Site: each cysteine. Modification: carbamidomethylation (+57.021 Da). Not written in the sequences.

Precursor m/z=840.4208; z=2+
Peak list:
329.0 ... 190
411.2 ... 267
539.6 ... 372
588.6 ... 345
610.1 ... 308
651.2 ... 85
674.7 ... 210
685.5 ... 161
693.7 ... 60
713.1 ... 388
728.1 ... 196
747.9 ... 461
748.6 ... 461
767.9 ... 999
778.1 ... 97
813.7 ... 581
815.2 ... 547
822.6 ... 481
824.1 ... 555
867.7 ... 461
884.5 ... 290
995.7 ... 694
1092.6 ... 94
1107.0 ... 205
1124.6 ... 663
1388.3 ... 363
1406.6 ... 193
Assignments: {"588.6": "y5", "813.7": "y7", "884.5": "y8", "1406.6": "y12", "411.2": "b4", "539.6": "b5", "867.7": "b8", "1092.6": "b10", "651.2": "b6-NH3"}
Hits:
1) ADSHKEQAPKPSEQK	90%
Modified residues: none
Molecular formula: C70H114N22O26
Theoretical neutral mass: 1678.8275 Da
Explained intensity: 28%
Taxon: Homo sapiens

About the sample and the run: Species sampled: Homo sapiens. Conditions of this sample: strain: MCF-7; material: cells; extract: immunoprecipitate, in-gel trypsin digest. The peptides result from digestion with trypsin. Expect fragment mass errors of up to 0.5 m/z.